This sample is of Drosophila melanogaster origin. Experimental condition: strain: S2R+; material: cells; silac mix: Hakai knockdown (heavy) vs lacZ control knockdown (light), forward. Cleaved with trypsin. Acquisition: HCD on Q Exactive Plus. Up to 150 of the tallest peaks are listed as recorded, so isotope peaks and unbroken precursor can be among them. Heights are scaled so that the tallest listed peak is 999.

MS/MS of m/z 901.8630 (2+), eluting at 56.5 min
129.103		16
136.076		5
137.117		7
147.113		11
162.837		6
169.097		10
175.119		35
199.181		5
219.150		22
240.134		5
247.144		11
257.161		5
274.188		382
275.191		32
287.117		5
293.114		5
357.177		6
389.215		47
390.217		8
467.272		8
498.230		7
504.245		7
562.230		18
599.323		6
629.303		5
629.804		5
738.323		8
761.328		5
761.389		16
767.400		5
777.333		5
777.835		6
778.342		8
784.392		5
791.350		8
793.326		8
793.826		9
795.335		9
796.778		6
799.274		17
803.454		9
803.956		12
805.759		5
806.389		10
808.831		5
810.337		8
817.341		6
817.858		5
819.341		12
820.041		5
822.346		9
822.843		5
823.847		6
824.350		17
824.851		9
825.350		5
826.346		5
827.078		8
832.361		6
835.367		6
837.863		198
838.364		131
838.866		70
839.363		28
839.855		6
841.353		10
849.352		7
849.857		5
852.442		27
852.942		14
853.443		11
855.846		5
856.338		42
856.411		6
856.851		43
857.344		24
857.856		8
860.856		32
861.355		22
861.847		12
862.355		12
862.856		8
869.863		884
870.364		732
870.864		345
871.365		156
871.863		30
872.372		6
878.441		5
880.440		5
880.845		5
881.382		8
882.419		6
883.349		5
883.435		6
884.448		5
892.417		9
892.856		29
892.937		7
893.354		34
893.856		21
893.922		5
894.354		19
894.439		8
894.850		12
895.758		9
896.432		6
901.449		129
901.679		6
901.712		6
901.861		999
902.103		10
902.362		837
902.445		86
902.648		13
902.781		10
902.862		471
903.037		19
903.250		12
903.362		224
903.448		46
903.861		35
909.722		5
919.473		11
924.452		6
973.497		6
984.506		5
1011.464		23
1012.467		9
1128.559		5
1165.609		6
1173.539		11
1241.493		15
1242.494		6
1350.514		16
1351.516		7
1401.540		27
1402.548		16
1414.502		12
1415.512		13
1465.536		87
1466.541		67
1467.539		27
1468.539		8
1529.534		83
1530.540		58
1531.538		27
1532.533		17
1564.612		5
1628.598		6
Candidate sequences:
  M(+15.99)REEGFM(+15.99)C(+125.05)GTDDVR (0.90)
Mods: oxidation on M1, oxidation on M7 and N-ethylmaleimide on C8; Formula: C71H111N21O28S3; Theoretical neutral mass: 1801.7070 Da; Error: +2.5 ppm; Share of listed intensity explained: 68%; Bond coverage: 5 of 13; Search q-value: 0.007; Precursor neutral mass: 1801.711 Da; Stretches of unproven order: M1-E4, G5-T10
Peaks accounted for:
y1	175.119
y2-NH3	257.161
y2	274.188
y2 isotope	275.191
b2-NH3	287.117
y3	389.215
y3 isotope	390.217
b4-CH4SO	498.230
y4	504.245
b4	562.230
y13-H2O++	819.341
b7-CH4SO	849.352
precursor-CH4SO++	869.863
precursor-CH4SO++ isotope	870.364
precursor-CH4SO++ 2nd isotope	870.864
precursor-CH4SO++ 3rd isotope	871.365
precursor-H2O++	892.856
precursor-H2O++ isotope	893.354
precursor-H2O++ 2nd isotope	893.856
precursor-H2O++ 3rd isotope	894.354
precursor++	901.861
precursor++ isotope	902.362
y10	1241.493
y10 isotope	1242.494
b11-CH4SO	1350.514
b11-CH4SO isotope	1351.516
b11	1414.502
b11 isotope	1415.512
b12-CH4SO	1465.536
b12-CH4SO isotope	1466.541
b12-CH4SO 2nd isotope	1467.539
b12-CH4SO 3rd isotope	1468.539
b12	1529.534
b12 isotope	1530.540
b12 2nd isotope	1531.538
b12 3rd isotope	1532.533
b13-CH4SO	1564.612
b13	1628.598